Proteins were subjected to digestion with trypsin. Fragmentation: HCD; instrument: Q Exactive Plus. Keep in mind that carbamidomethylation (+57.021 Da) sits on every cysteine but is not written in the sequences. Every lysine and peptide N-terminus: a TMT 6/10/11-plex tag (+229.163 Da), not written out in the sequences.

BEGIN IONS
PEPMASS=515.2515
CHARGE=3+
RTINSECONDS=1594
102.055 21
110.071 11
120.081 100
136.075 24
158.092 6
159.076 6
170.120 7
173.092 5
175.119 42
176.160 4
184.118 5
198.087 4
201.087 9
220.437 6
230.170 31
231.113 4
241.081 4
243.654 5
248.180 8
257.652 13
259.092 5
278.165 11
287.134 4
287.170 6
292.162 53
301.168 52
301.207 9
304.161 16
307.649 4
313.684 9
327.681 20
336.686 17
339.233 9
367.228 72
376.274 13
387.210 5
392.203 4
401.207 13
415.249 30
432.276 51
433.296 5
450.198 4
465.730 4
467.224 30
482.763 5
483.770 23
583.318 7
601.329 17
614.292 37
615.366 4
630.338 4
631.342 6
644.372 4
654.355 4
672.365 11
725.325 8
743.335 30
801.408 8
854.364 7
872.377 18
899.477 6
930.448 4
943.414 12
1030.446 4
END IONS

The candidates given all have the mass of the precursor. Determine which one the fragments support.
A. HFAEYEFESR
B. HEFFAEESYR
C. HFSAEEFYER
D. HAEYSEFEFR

(C)
Matched b and y ion counts: 5 for A, 3 for B, 20 for C and 3 for D.

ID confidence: secure
Labelled peaks:
| m/z | ion |
|---|---|
| 102.055 | imm(E) |
| 110.071 | imm(H) |
| 120.081 | imm(F) |
| 136.075 | imm(Y) |
| 158.092 | y(1)-NH3 |
| 159.076 | internal SA |
| 173.092 | internal AE-CO |
| 175.119 | y(1) |
| 184.118 | b(1)^2 |
| 201.087 | internal AE |
| 230.170 | intact tag |
| 241.081 | internal EE-H2O |
| 257.652 | b(2)^2 |
| 259.092 | internal EE |
| 287.134 | y(2)-NH3 |
| 292.162 | b(3)-H2O^2 |
| 301.168 | b(3)^2 |
| 304.161 | y(2) |
| 307.649 | y(4)^2 |
| 327.681 | b(4)-H2O^2 |
| 336.686 | b(4)^2 |
| 339.233 | a(1) |
| 367.228 | b(1) |
| 392.203 | b(5)-H2O^2 |
| 401.207 | b(5)^2 |
| 450.198 | y(3)-NH3 |
| 465.730 | b(6)^2 |
| 467.224 | y(3) |
| 583.318 | b(3)-H2O |
| 601.329 | b(3) |
| 614.292 | y(4) |
| 644.372 | a(4) |
| 654.355 | b(4)-H2O |
| 672.365 | b(4) |
| 725.325 | y(5)-H2O |
| 743.335 | y(5) |
| 801.408 | b(5) |
| 854.364 | y(6)-H2O |
| 872.377 | y(6) |
| 930.448 | b(6) |
| 943.414 | y(7) |
| 1030.446 | y(8) |